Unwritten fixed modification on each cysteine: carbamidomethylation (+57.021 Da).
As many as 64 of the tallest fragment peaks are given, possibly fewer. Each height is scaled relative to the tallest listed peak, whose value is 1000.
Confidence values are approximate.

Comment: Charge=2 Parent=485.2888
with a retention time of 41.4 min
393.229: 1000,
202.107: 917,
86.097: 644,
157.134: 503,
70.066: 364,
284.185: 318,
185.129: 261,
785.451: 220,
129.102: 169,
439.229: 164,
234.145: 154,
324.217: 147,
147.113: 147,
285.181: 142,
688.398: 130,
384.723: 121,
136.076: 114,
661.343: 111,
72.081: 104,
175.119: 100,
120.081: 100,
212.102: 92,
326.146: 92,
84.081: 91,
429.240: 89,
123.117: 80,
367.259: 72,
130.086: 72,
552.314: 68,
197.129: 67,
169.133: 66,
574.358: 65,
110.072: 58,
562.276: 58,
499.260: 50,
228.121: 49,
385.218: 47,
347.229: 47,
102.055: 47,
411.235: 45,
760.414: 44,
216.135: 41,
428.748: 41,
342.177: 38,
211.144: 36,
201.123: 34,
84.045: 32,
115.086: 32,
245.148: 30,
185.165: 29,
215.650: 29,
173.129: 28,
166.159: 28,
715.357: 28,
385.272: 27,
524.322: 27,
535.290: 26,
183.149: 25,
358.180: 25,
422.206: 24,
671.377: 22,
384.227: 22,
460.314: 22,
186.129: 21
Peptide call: LAPNNLISK
Match probability: 0.99
Modifications: none; Molecular formula: C43H76N12O13; Calculated monoisotopic mass: 968.5655 Da; Precursor mass error: -2.5 ppm; Share of listed intensity explained: 57%; Cleavages seen: 8 of 8; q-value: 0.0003; Protein's organism: Ectocarpus siliculosus; Stretches of unproven order: none
Fragment ions: 70.066 is imm P, 84.081 is imm K-NH3, 86.097 is imm L/I, 129.102 is y1-H2O, 130.086 is y1-NH3, 147.113 is y1, 157.134 is a2, 173.129 is int IS-CO, 185.129 is b2, 201.123 is int IS, 212.102 is int PN, 216.135 is y2-H2O, 234.145 is y2, 326.146 is int PNN, 342.177 is int NNL, 347.229 is y3, 384.227 is y7-H2O++, 393.229 is y7++, 428.748 is y8++, 439.229 is int PNNL, 460.314 is y4, 552.314 is int PNNLI, 574.358 is y5, 671.377 is y6-NH3, 688.398 is y6, 785.451 is y7

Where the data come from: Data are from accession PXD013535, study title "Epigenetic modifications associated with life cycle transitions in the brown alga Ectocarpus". Sample from Ectocarpus siliculosus. Recorded for this sample: strain: Ec32; material: histones from isolated nuclei; extract: acid-extracted histones, SDS-PAGE gel band, protease digest. For digestion, trypsin was used. Recorded with HCD fragmentation (instrument: Q Exactive HF-X).